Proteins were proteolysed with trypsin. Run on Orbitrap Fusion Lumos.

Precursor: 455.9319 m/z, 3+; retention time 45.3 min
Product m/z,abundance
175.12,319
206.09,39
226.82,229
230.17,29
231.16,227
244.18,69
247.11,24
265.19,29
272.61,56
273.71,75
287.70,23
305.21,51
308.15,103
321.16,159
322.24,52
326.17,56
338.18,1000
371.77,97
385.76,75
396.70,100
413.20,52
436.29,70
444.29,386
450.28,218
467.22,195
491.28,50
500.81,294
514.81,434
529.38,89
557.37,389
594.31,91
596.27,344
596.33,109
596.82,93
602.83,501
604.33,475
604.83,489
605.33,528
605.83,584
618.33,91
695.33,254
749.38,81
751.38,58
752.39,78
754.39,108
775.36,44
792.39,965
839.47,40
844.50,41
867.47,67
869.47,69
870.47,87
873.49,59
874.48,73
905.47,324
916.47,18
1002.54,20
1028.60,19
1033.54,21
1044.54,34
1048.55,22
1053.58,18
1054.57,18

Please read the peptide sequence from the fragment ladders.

For precursor m/z 455.9319 and charge 3+: neutral mass 1364.774 Da.

Take water plus a proton (19.018) as the start and read the y series from the C-terminus:
y1 175.12: +156.10 = R
y2 338.18: +163.06 = Y
y3 467.22: +129.04 = E
y4 596.27: +129.05 = E
y5 695.33: +99.06 = V
y6 792.39: +97.06 = P
y7 905.47: +113.08 = L/I
What is left from the last y ion to MH+: 460.31 = R with the terminal +304.21

Assigned peptide (tmtpro)-RIPVEEYR, theoretical mass 1364.774 Da. The masses do not tell L from I, so that choice is not read from the ladders.

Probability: 0.99
Ion assignments: 338.18 y2, 792.39 y6, 514.81 b6^2+, 557.37 b2-17, 596.27 y4, 905.47 y7, 175.12 y1, 695.33 y5, 231.16 b1^2+, 450.28 b5^2+, 467.22 y3, 321.16 y2-17, 396.70 y6^2+, 385.76 b4^2+, 326.17 internal-PVE, 305.21 whole tag, 775.36 y6-17, 287.70 b2^2+, 1028.60 b6